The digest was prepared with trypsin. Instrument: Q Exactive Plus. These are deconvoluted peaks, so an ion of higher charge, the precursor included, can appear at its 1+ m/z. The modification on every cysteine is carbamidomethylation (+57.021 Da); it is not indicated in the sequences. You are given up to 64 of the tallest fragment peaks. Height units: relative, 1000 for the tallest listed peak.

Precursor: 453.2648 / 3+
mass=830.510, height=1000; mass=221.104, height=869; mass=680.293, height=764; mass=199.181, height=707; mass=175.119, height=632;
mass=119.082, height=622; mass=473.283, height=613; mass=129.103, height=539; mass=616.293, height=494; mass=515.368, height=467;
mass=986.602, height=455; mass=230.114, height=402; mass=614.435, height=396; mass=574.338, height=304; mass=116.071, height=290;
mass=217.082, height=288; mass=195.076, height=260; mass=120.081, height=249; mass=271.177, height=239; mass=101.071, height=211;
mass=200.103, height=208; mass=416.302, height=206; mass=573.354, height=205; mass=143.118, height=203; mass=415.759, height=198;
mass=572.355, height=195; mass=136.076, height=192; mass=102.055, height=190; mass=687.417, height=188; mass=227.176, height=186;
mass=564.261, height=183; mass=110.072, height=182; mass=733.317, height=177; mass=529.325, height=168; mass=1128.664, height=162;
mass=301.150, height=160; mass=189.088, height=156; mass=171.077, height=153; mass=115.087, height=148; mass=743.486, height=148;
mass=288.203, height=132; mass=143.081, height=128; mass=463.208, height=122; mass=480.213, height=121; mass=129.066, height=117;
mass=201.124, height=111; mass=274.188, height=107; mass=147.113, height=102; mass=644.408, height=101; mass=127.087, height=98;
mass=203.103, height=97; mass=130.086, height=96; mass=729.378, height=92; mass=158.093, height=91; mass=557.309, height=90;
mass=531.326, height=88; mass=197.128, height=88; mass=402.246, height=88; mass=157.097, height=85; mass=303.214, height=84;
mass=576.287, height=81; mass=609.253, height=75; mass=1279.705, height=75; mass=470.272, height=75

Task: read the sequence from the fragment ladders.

With m/z 453.2648 and charge 3+, the precursor has a neutral mass of 1356.773 Da.

y ions, from the C-terminus, starting at water plus a proton (19.018):
y1 175.119: +156.101 = R
y2 303.214: +128.095 = K
y3 416.302: +113.088 = L/I
y4 515.368: +99.066 = V
y5 614.435: +99.067 = V
y6 743.486: +129.051 = E
y7 830.510: +87.024 = S
y 986.602: +156.092 = a gap, perhaps R, or G + V
Between the last y ion and the whole peptide (MH+): 371.18 = a gap of unknown composition

Here is the b series, read from the N-terminus and starting from a proton (1.007):
b2 230.114: +229.107 = a gap, perhaps Q + T
b3 301.150: +71.036 = A

Joining the ladders at b 301.150 and y 986.602: 71.04 = A

Combined: <229.107>AA<156.092>SEVVLKR. These steps give only the mass of each gap. L is written for L/I.

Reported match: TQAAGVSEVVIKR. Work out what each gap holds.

- TQ: calculated 229.106, observed 229.107
- GV: calculated 156.090, observed 156.092
Whole peptide: calculated 1356.773 Da, measured 1356.773.

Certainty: firm
Ion assignments: 175.119 (y1 +R), 303.214 (y2 +K), 416.302 (y3 +I), 515.368 (y4 +V), 614.435 (y5 +V), 743.486 (y6 +E), 830.510 (y7 +S), 415.759 (y7(2+)), 986.602 (y9 +GV), 529.325 (y10(2+) +A), 230.114 (b2 +TQ), 301.150 (b3 +A), 158.093 (y1-NH3), 200.103 (internal AAG), 101.071 (imm. Q), 102.055 (imm. E)